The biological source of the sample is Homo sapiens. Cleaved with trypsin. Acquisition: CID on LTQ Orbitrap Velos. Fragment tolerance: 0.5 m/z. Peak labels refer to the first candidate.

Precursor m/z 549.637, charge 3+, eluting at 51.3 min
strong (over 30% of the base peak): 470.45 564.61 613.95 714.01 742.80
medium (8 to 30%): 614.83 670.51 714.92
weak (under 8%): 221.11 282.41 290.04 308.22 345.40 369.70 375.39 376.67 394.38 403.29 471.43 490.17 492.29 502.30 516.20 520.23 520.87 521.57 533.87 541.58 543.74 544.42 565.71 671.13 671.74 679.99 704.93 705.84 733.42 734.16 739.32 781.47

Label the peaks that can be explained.
564.61 y10^2
613.95 y11^2
670.51 y12^2
714.01 y13^2
742.80 y14^2
221.11 b2
308.22 b3
520.23 b5
502.30 b5-H2O

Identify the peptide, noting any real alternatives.
YGSLVPLSEKEVLGR
How sure: 99%
Also possible: none found